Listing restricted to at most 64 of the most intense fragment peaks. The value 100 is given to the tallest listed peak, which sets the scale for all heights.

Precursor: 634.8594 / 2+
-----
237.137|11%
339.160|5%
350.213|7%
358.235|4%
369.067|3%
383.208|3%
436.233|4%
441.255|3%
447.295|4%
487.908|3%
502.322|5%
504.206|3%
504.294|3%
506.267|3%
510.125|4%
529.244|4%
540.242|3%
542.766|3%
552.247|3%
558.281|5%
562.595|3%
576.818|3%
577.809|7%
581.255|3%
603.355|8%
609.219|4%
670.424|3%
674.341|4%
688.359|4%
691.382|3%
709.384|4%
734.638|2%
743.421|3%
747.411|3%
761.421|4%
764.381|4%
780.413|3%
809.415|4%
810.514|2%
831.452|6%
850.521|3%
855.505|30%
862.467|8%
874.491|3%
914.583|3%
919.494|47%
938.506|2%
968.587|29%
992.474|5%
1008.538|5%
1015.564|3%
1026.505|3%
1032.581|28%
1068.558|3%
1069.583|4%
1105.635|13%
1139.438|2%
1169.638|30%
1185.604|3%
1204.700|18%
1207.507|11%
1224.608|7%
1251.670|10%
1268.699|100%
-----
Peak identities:
m/z 862.47: y_7+
m/z 919.49: y_8+
m/z 1032.58: y_9+
m/z 1169.64: y_10+
m/z 237.14: b_2+
m/z 350.21: b_3+
m/z 670.42: y_6-CH4SO+
m/z 968.59: y_9-CH4SO+
m/z 1015.56: y_9-NH3+
m/z 1105.64: y_10-CH4SO+
m/z 576.82: y_10-NH3++
m/z 1268.70: prec+
First choice: VHIGQVIM[+15.9949]SIR
Probability correct: 0.90
Next best: none
PTMs: oxidation on M8 | Monoisotopic mass: 1267.7071 Da | Precursor mass error: -2.2 ppm | Share of listed intensity explained: 54%

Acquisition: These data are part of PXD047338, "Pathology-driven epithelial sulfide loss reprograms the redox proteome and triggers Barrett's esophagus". The sample was taken from Homo sapiens. The sample: material: esophageal biopsy. The digest was prepared with trypsin. Source instrument: timsTOF Pro 2.